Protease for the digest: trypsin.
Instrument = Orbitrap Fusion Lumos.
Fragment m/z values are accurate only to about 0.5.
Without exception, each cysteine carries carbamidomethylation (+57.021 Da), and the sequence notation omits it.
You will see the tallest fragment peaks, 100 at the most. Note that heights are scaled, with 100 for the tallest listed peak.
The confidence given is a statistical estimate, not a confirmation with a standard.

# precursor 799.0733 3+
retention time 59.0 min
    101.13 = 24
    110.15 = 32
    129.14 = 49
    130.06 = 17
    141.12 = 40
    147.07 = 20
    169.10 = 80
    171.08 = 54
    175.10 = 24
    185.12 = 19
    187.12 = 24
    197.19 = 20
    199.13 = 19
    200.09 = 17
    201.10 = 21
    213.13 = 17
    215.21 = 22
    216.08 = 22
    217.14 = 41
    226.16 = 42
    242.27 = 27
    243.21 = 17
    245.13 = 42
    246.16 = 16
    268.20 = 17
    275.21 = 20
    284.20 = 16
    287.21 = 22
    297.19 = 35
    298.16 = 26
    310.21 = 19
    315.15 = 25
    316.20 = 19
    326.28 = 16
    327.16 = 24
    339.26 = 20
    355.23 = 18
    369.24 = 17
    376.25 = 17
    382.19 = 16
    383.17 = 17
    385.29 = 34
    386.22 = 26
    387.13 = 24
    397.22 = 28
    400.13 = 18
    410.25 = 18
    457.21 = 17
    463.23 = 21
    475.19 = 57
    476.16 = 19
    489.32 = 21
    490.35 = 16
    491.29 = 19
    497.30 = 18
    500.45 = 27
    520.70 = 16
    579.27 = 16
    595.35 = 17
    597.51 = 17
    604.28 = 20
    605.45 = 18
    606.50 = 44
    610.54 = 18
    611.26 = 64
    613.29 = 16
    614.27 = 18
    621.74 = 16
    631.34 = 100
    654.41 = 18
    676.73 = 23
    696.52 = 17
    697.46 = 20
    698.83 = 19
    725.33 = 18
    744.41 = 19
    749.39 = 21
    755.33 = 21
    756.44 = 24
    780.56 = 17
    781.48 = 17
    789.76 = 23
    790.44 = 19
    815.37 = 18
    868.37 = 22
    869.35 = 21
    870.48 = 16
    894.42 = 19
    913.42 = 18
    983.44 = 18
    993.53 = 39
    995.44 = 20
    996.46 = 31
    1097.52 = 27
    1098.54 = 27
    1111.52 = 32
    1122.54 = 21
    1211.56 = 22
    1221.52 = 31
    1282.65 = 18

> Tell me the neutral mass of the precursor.
By the relation M = (m/z − 1.00728) × 3, M is 2394.198 Da.

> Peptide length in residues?
Residue count: 23.

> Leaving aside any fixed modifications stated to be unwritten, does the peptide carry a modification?
None.

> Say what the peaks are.
631.34 → y6
171.08 → b2
129.14 → y1-H2O
993.53 → y18^2
110.15 → H immonium
242.27 → b3
463.23 → y4
489.32 → b6-H2O
339.26 → b4
275.21 → y2
147.07 → y1
744.41 → y7
614.27 → y6-NH3
410.25 → b5
815.37 → y8
725.33 → b14^2
597.51 → b12^2
376.25 → y3
613.29 → y6-H2O

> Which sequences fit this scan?
IGAPAPAIDYHSQQMALPASTQK
Confidence: 0.99

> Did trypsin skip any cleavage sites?
The peptide contains none.